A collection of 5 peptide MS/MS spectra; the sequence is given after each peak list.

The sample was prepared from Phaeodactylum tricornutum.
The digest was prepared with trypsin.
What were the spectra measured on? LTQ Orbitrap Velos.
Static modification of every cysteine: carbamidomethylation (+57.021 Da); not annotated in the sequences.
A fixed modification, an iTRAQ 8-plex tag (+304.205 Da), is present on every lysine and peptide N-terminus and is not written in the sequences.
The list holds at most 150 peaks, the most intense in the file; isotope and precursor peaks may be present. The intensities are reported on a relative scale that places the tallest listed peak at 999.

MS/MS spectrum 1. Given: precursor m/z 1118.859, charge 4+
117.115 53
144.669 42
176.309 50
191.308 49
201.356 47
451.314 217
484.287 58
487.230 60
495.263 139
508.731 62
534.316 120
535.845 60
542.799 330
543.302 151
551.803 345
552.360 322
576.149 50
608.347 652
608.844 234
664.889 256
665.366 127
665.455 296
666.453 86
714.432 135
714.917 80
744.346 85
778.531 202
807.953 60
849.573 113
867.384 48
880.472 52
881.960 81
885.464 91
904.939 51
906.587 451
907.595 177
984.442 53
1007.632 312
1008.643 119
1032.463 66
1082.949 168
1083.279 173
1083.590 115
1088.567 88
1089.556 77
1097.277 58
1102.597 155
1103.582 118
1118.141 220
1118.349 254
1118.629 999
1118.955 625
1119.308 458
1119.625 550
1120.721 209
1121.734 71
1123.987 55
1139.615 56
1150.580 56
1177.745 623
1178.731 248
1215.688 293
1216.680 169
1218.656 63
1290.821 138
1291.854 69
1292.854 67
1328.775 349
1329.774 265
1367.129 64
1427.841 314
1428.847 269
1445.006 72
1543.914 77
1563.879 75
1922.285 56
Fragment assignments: y1 +K 451.31; y2 +T 552.36; y3 +L 665.46; y4 +I 778.53; y5 +A 849.57; y6 +G 906.59; y7 +T 1007.63; y8 +L 1120.72; y9 +G 1177.75; y10 +I 1290.82; b3 +AAS 534.32; b8 1102.60; b9 +L 1215.69; b10 +I 1328.78; b11 +V 1427.84; tag reporter 117.12; y3 iso1 666.45; y6 iso1 907.60; y7 iso1 1008.64; y8 iso1 1121.73; b10 iso1 1329.77; b11 iso1 1428.85
Assignment: AASPQETLLIVDAM[Oxidation]TGQEAASLTAAFDSAIGLTGAILTK isolated at M+1, probability 90%
Modifications: oxidation on M14 | Theoretical neutral mass: 4470.4029 Da

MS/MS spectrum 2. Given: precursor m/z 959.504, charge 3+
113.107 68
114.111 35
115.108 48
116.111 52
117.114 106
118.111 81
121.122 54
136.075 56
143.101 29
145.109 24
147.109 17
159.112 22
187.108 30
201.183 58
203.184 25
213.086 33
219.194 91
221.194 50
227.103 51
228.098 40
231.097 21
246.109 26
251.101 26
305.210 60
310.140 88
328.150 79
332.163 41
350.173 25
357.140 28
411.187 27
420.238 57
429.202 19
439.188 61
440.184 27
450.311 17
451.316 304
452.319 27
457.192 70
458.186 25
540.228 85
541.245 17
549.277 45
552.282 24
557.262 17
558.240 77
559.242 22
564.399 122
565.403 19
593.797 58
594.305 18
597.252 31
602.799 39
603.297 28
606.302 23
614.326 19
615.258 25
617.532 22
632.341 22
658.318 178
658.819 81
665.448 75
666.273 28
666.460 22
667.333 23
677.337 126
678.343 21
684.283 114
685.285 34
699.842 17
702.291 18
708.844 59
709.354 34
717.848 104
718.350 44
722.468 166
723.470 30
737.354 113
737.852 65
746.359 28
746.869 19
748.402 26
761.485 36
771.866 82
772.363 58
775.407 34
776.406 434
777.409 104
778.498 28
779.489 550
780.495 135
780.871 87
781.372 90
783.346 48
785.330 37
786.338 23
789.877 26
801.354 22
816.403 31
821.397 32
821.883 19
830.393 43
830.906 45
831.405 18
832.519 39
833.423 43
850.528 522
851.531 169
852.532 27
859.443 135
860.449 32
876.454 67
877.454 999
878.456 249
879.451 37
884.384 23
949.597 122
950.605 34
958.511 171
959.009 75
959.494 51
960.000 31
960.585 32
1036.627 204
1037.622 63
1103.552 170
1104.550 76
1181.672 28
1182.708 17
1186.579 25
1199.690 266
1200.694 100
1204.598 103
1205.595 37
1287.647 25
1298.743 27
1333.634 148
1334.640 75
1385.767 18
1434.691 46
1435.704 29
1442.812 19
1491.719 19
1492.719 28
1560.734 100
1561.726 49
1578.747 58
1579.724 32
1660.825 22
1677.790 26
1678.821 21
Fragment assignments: y1 +K 451.32; y2 +I 564.40; y3 +T 665.45; y4 +G 722.47; y5 +G 779.49; y6 +A 850.53; y7 +V 949.60; y8 +S 1036.63; y9 +Y 1199.69; y10 +V 1298.74; y12 +GS 1442.81; b1 +D 420.24; b2 +E 549.28; b3 +G 606.30; b4 +A 677.34; b5 +V 776.41; b6 +T 877.45; b8 +PE 1103.55; b9 +T 1204.60; b10 +E 1333.63; b11 +T 1434.69; b12 +G 1491.72; b13 +S 1578.75; b14 +V 1677.79; y5-H2O 761.49; y6-H2O 832.52; y9-H2O 1181.67; b6-H2O 859.44; b9-H2O 1186.58; b13-H2O 1560.73; internal SV-CO 159.11; internal SV 187.11; internal ET-H2O 213.09; internal PE 227.10; internal TGS-H2O 228.10; internal ET 231.10; internal TGS 246.11; internal YS 251.10; internal TPE-H2O 310.14; internal TPE 328.15; internal PETE 457.19; internal PETET 558.24; internal PETETG 615.26; Imm-Y 136.08; whole tag 305.21; tag reporter 113.11; tag reporter 114.11; tag reporter 115.11; tag reporter 116.11; tag reporter 117.11; tag reporter 118.11; tag reporter 121.12; y1 iso1 452.32; internal PETET iso1 559.24; y2 iso1 565.40; b4 iso1 678.34; y4 iso1 723.47; b5 iso1 777.41; y5 iso1 780.50; y6 iso1 851.53; y6 iso2 852.53; b6-H2O iso1 860.45; b6 iso1 878.46; y7 iso1 950.61; y8 iso1 1037.62; b8 iso1 1104.55; y9 iso1 1200.69; b9 iso1 1205.60; b10 iso1 1334.64; b11 iso1 1435.70; b12 iso1 1492.72; b13-H2O iso1 1561.73
Assignment: DEGAVTPETETGSVYSVAGGTIK, probability 99%
Modifications: only the fixed ones | Theoretical neutral mass: 2875.4912 Da | Cleavage: one end was not made by the enzyme

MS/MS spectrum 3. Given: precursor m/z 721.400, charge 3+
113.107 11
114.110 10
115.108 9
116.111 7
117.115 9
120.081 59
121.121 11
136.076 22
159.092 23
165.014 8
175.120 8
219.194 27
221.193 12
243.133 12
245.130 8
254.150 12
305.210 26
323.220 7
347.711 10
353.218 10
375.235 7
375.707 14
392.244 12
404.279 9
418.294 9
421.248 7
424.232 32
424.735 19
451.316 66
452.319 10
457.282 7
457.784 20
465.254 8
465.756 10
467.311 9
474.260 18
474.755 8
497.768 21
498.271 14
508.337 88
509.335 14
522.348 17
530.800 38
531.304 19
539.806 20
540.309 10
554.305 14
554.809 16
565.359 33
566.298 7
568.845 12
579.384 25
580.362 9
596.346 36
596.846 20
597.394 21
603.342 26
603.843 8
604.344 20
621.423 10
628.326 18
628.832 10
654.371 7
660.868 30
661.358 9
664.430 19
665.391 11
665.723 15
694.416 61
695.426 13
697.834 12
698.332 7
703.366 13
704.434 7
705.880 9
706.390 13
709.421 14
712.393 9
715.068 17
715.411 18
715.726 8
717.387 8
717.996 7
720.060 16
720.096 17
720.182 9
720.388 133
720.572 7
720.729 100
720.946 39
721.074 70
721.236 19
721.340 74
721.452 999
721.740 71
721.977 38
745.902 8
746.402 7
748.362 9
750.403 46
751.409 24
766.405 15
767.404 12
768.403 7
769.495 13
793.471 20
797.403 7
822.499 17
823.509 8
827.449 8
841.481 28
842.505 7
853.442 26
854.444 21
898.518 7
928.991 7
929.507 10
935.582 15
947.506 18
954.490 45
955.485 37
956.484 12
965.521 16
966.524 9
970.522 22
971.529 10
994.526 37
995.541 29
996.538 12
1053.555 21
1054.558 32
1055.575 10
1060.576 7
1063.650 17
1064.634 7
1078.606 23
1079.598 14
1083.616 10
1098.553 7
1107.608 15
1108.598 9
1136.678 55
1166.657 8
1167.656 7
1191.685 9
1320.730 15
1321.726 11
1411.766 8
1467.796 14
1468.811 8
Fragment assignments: y1 +R 175.12; y3 +SI 375.24; y6 +YEV 766.41; y7 +S 853.44; y8 +T 954.49; y9 +V 1053.56; y10 +I 1166.66; y12^2+ +PF 705.88; b1 +S 392.24; b3 +PN 603.34; b4 +F 750.40; b6 +PF 994.53; b7 +I 1107.61; y4-NH3 457.28; y14-H2O^2+ 827.45; precursor^3+ 720.73; Imm-Y 136.08; whole tag 305.21; tag reporter 113.11; tag reporter 114.11; tag reporter 115.11; tag reporter 116.11; tag reporter 117.12; tag reporter 121.12; b3 iso1 604.34; b4 iso1 751.41; y6 iso1 767.40; y6 iso2 768.40; y7 iso1 854.44; y8 iso1 955.49; y8 iso2 956.48; y9 iso1 1054.56; y10 iso1 1167.66
Assignment: SPNFPFIVTSYEVSIR isolated at M+2, probability 99%
Modifications: only the fixed ones | Theoretical neutral mass: 2159.1570 Da

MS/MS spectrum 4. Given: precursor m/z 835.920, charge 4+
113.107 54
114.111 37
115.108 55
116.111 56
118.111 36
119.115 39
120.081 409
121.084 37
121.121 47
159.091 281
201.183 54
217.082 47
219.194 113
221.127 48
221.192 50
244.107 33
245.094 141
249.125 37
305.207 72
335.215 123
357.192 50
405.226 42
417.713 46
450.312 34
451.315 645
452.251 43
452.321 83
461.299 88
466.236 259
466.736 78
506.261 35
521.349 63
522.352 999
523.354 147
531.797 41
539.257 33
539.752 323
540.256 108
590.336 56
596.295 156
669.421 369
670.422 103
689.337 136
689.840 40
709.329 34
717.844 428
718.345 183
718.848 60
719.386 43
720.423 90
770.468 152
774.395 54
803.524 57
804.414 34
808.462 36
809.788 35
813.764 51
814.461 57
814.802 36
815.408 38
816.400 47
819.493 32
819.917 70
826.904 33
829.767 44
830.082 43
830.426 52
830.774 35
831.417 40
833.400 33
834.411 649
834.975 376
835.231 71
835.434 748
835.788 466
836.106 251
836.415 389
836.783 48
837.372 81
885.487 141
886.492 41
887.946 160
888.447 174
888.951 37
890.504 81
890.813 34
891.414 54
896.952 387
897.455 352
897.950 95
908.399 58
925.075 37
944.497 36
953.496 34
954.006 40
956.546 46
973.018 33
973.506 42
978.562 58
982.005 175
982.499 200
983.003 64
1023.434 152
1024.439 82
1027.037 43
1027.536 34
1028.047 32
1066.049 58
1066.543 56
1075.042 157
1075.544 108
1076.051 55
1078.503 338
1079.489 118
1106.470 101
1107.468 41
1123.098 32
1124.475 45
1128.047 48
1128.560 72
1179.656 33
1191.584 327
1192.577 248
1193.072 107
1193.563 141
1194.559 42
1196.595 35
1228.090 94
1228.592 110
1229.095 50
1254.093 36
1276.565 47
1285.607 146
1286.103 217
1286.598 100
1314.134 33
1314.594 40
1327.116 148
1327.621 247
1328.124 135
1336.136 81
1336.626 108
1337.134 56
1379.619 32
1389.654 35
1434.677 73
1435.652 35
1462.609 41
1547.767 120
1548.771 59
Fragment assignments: y1 +K 451.32; y2 +A 522.35; y3 +F 669.42; y3^2+ 335.22; y4 +T 770.47; y5 +D 885.49; y6 +A 956.55; y12^2+ 819.92; y14^2+ +PG 896.95; y15^2+ +I 953.50; y16^2+ +G 982.01; y17^2+ +W 1075.04; b2 +GV 461.30; b3 +E 590.34; b4 +E 719.39; b7 +DPM[Oxidation] 1078.50; b8 +L 1191.58; b10 +WG 1434.68; b11 +I 1547.77; b18^2+ 1128.05; b20^2+ +EA 1228.09; b21^2+ +D 1285.61; b22^2+ +T 1336.14; y14-H2O^2+ 887.95; y15-H2O^2+ 944.50; y17-H2O^2+ 1066.05; y19-NH3^2+ 1196.60; b5-H2O 816.40; b22-H2O^2+ 1327.12; precursor-NH3^4+ 831.42; internal DT 217.08; internal TF-CO 221.13; internal WG 244.11; internal PM[Oxidation] 245.09; internal TF 249.13; internal LWG 357.19; internal IPGH 405.23; Imm-W 159.09; tag reporter 113.11; tag reporter 114.11; tag reporter 115.11; tag reporter 116.11; tag reporter 118.11; tag reporter 119.12; tag reporter 121.12; y1 iso1 452.32; y2 iso1 523.35; y3 iso1 670.42; y5 iso1 886.49; y14-H2O^2+ iso1 888.45; y14-H2O^2+ iso2 888.95; y14^2+ iso1 897.46; y14^2+ iso2 897.95; y15^2+ iso1 954.01; y16^2+ iso1 982.50; y16^2+ iso2 983.00; y17-H2O^2+ iso1 1066.54; y17^2+ iso1 1075.54; y17^2+ iso2 1076.05; b8 iso1 1192.58; b20^2+ iso1 1228.59; b20^2+ iso2 1229.10; b21^2+ iso1 1286.10; b21^2+ iso2 1286.60; b22-H2O^2+ iso1 1327.62; b22-H2O^2+ iso2 1328.12; b22^2+ iso1 1336.63; b22^2+ iso2 1337.13; b11 iso1 1548.77
Assignment: GVEEDPM[Oxidation]LWGIPGHLTSDEADTFAK isolated at M+1, probability 98%
Modifications: oxidation on M7 | Theoretical neutral mass: 3338.6590 Da

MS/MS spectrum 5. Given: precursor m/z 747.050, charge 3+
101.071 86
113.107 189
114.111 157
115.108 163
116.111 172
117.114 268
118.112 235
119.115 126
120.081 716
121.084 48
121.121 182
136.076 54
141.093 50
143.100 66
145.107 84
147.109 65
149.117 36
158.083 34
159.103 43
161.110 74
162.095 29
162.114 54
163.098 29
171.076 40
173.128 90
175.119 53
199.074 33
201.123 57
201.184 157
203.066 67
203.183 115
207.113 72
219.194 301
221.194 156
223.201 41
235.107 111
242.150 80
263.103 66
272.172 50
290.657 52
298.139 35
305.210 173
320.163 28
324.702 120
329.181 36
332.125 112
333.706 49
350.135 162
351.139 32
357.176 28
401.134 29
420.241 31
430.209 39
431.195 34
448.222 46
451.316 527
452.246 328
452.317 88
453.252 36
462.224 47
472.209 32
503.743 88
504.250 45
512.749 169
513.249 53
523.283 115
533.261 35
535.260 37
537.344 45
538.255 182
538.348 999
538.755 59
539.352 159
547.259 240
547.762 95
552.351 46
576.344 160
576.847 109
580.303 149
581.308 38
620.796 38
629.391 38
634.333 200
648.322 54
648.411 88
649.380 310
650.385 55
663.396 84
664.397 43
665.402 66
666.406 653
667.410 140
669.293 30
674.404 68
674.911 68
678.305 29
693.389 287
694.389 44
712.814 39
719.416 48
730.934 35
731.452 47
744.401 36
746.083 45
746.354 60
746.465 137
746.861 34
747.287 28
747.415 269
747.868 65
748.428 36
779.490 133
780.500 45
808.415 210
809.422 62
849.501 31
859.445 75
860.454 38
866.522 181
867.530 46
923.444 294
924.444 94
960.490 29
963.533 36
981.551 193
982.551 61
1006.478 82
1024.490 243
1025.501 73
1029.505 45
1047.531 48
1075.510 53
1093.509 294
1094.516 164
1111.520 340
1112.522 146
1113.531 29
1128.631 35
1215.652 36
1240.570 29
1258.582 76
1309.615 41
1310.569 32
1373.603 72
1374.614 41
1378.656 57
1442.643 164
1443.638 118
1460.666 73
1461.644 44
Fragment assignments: y1 +K 451.32; y2 +S 538.35; y3 +Q 666.41; y3^2+ 333.71; y4 +L 779.49; y5 +S 866.52; y6 +D 981.55; y8 +SF 1215.65; b1 +M[Oxidation] 452.25; b2 +A 523.28; b3 +G 580.30; b4 +L 693.39; b5 +D 808.42; b6 +D 923.44; b7 +T 1024.49; b8 +S 1111.52; b9 +F 1258.58; b10 +D 1373.60; y3-NH3 649.38; y3-H2O^2+ 324.70; y5-NH3 849.50; y6-H2O 963.53; b4-CH4SO 629.39; b6-CH4SO 859.45; b7-CH4SO 960.49; b7-H2O 1006.48; b8-H2O 1093.51; b9-H2O 1240.57; b10-CH4SO 1309.62; b11-H2O 1442.64; internal SL-CO 173.13; internal SL 201.12; internal DS 203.07; internal SF-CO 207.11; internal SF 235.11; internal LQ 242.15; internal FD 263.10; internal SLQ 329.18; internal SFD-H2O 332.13; internal SFD 350.14; internal AGLD 357.18; Imm-Q 101.07; whole tag 305.21; tag reporter 113.11; tag reporter 114.11; tag reporter 115.11; tag reporter 116.11; tag reporter 117.11; tag reporter 118.11; tag reporter 119.12; tag reporter 121.12; internal SFD iso1 351.14; y1 iso1 452.32; b1 iso1 453.25; y2 iso1 539.35; b3 iso1 581.31; y3-NH3 iso1 650.39; y3 iso1 667.41; b4 iso1 694.39; y4 iso1 780.50; b5 iso1 809.42; b6-CH4SO iso1 860.45; y5 iso1 867.53; b6 iso1 924.44; y6 iso1 982.55; b7 iso1 1025.50; b8-H2O iso1 1094.52; b8 iso1 1112.52; b8 iso2 1113.53; b10 iso1 1374.61; b11-H2O iso1 1443.64
Assignment: M[Oxidation]AGLDDTSFDSLQSK, probability 99%
Modifications: oxidation on M1 | Theoretical neutral mass: 2238.1299 Da | Cleavage: one end was not made by the enzyme